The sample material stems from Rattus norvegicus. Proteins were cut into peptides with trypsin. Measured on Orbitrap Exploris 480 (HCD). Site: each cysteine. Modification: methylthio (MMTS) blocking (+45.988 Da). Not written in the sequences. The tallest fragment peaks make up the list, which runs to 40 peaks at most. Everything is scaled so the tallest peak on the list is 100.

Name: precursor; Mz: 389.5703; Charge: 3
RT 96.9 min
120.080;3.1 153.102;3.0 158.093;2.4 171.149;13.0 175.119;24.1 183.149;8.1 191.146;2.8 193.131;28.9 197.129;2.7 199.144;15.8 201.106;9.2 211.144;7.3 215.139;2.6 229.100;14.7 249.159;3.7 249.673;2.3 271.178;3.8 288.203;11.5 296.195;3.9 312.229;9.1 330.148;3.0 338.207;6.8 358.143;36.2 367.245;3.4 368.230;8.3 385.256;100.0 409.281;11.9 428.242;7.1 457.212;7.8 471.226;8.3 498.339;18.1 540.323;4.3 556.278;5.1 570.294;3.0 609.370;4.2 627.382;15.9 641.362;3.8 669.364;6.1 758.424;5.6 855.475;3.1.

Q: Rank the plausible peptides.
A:
  VVLPMELPIR [99%]

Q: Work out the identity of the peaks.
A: 158.093 -> y1-NH3, 171.149 -> a2, 175.119 -> y1, 183.149 -> int(LP-CO), 193.131 -> y3++, 199.144 -> b2, 201.106 -> int(PM-CO), 211.144 -> int(LP), 229.100 -> int(PM), 249.673 -> y4++, 271.178 -> y2-NH3, 288.203 -> y2, 312.229 -> b3, 358.143 -> int(PME), 367.245 -> y3-H2O, 368.230 -> y3-NH3, 385.256 -> y3, 409.281 -> b4, 428.242 -> y7++, 471.226 -> int(LPME), 498.339 -> y4, 540.323 -> b5, 609.370 -> y5-H2O, 627.382 -> y5, 669.364 -> b6, 758.424 -> y6, 855.475 -> y7